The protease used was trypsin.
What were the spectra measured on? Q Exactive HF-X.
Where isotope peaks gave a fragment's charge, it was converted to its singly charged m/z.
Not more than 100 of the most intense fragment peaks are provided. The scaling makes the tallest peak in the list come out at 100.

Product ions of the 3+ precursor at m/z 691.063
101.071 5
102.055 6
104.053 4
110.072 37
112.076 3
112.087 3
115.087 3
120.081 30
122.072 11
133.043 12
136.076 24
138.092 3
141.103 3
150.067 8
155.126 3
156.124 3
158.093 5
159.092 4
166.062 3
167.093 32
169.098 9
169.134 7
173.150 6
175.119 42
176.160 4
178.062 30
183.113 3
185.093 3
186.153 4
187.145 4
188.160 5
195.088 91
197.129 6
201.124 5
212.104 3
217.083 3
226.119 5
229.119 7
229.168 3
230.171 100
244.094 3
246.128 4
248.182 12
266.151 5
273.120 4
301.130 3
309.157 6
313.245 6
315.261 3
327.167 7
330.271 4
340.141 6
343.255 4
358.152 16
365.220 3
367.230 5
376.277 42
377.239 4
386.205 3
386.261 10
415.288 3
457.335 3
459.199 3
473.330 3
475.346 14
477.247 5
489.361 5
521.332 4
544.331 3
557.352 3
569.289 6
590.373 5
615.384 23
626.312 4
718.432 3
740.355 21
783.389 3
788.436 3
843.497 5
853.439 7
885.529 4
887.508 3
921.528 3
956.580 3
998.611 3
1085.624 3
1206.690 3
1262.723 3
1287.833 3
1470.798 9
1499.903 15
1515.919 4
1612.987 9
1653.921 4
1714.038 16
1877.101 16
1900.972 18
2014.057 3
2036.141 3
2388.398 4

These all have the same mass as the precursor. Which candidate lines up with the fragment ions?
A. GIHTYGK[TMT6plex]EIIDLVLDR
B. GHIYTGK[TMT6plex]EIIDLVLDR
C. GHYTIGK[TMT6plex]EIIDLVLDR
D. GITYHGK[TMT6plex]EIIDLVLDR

Option C. Matched fragment ions of the b and y series: 6 for A, 8 for B, 12 for C and 6 for D.

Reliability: 0.99
Annotation:
m/z 175.119: y(1)
m/z 615.384: y(5)
m/z 843.497: y(7)
m/z 956.580: y(8)
m/z 1085.624: y(9)
m/z 1499.903: y(11)
m/z 1612.987: y(12)
m/z 1714.038: y(13)
m/z 1877.101: y(14)
m/z 195.088: b(2)
m/z 358.152: b(3)
m/z 459.199: b(4)
m/z 158.093: y(1)-NH3
m/z 273.120: y(2)-NH3
m/z 386.205: y(3)-NH3
m/z 340.141: b(3)-H2O
m/z 167.093: a(2)
m/z 544.331: GK[TMT6plex]E internal
m/z 102.055: imm(E)
m/z 110.072: imm(H)
m/z 112.087: imm(R-NH3)
m/z 136.076: imm(Y)
m/z 230.171: whole tag